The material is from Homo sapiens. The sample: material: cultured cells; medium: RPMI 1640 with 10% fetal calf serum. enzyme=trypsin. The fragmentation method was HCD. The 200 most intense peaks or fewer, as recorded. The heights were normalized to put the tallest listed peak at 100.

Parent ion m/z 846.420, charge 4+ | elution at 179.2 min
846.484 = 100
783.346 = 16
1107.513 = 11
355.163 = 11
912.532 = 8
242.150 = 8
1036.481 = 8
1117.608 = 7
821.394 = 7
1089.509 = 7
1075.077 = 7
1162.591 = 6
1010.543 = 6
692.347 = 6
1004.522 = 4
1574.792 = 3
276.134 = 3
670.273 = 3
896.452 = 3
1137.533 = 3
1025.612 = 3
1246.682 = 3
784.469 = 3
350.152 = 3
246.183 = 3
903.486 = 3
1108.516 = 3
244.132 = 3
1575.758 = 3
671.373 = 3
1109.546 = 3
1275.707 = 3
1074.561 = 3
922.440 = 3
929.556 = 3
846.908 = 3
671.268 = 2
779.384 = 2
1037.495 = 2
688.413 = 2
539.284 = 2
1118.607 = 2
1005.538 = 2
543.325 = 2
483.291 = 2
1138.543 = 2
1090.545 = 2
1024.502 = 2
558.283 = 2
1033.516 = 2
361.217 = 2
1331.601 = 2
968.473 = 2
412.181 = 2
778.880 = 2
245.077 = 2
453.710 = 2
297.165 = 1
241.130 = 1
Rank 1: STLQQLLQLPQGEEEIPEQ(+0.98)IANTETTEDVK
Match confidence: low, 55%
Competing matches: STLQQLLQLPQ(+0.98)GEEEIPEQIANTETTEDVK (very low, 20%); STLQQLLQLPQGEEEIPEQIANTETTEDVK isolated at M+1 (very low, 15%)
Observed mass: 3381.651 Da
Peak identities for the leading candidate: 246.18 [y2], 692.35 [y6], 821.39 [y7], 922.44 [y8], 1036.48 [y9], 1107.51 [y10], 1575.76 [y14], 558.28 [b5], 671.37 [b6], 784.47 [b7], 912.53 [b8], 1025.61 [b9], 1089.51 [y10-H2O], 779.38 [y14-H2O^2], 412.18 [internal PQGE], 483.29 [internal LQQL], 670.27 [internal PQGEEE], 1108.52 [y10 isotope]